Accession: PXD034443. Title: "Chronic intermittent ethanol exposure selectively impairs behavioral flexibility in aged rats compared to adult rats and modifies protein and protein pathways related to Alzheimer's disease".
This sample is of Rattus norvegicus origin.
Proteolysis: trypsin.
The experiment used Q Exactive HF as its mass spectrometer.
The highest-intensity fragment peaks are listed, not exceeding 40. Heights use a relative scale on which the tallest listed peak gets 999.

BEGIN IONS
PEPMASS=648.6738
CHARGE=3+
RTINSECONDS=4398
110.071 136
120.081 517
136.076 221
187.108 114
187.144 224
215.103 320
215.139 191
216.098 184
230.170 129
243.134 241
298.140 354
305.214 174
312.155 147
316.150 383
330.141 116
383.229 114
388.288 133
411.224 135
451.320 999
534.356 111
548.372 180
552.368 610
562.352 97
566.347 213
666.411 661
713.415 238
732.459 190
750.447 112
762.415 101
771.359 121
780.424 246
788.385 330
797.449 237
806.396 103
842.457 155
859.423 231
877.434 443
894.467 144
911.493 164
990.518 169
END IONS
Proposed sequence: VDTILEFSQNMNTK(tmtpro)
Est. probability: 0.99
Also possible: none
Modified residues: a TMTpro tag on K14
Chemical formula: C78[13C]7H139N19[15N]2O28S
Calculated mass: 1942.9995 Da
Explained intensity: 63%
Bond coverage: 7 of 13
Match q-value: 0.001
Protein match: Exportin-1 (Xpo1, Q80U96)
Peak assignments:
ion	m/z
y1+	451.320
y2+	552.368
y3+	666.411
y4+	797.449
y5+	911.493
b2+	215.103
b3+	316.150
y2-H2O+	534.356
y4-NH3+	780.424
y5-NH3+	894.467
b3-H2O+	298.140
b4-H2O+	411.224
a2+	187.108
int TI-CO	187.144
int TI	215.139
int SQ	216.098
int LE	243.134
int SQN	330.141
immonium F	120.081
tag ion	305.214